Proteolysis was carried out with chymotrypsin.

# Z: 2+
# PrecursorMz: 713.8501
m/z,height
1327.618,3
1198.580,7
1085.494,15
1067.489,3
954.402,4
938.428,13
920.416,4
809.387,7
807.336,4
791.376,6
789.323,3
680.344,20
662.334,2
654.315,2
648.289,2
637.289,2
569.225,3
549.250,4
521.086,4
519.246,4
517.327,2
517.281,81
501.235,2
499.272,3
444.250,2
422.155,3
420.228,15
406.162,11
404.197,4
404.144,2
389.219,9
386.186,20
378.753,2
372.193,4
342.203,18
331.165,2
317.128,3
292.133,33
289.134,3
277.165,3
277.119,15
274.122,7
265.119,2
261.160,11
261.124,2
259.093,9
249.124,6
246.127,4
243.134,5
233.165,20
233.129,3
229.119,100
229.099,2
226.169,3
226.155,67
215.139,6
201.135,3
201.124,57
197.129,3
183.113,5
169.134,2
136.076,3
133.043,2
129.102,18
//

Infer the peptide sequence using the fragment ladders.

For the precursor at m/z 713.8501 in charge state 2+, the neutral mass is 1425.686 Da.

From the C-terminus, the y series, with water plus one proton (19.018) as its origin:
y2 292.133: +273.115 = a gap that could be C(+57.02) + L/I, or S + W
y3 420.228: +128.095 = K
y4 517.281: +97.053 = P
y5 680.344: +163.063 = Y
y6 809.387: +129.043 = E
y7 938.428: +129.041 = E
y8 1085.494: +147.066 = F
y9 1198.580: +113.086 = L/I
y10 1327.618: +129.038 = E
How far from the last y ion to MH+? 99.07 = V

The b ladder begins at 1.007 (a proton) and is read from the N-terminus:
b2 229.119: +228.112 = a gap that could be D + L/I, or E + V, or M + P
b3 342.203: +113.084 = L/I

These singly charged ions give only part of the sequence: VELFEEYPK(273.115 Da). Each L may be isoleucine.

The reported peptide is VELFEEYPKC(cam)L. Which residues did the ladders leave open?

273.115 = C(cam)L (calculated 273.115)
Calculated mass 1425.685 Da; observed 1425.686 Da.

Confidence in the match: 99%
Annotated peaks: 292.133 = y2 | 420.228 = y3 | 517.281 = y4 | 680.344 = y5 | 809.387 = y6 | 938.428 = y7 | 1085.494 = y8 | 1198.580 = y9 | 1327.618 = y10 | 229.119 = b2 | 342.203 = b3 | 274.122 = y2-H2O | 499.272 = y4-H2O | 791.376 = y6-H2O | 920.416 = y7-H2O | 1067.489 = y8-H2O | 201.124 = a2 | 215.139 = internal EL-CO | 226.155 = internal PK | 233.129 = internal YP-CO | 233.165 = internal LF-CO | 243.134 = internal EL | 249.124 = internal FE-CO | 259.093 = internal EE | 261.124 = internal YP | 261.160 = internal LF | 277.119 = internal FE | 289.134 = internal KC(cam) | 386.186 = internal PKC(cam) | 389.219 = internal YPK | 404.144 = internal EEY-H2O | 406.162 = internal FEE | 422.155 = internal EEY | 519.246 = internal ELFE | 549.250 = internal YPKC(cam) | 569.225 = internal FEEY | 133.043 = imm(C(cam)) | 136.076 = imm(Y)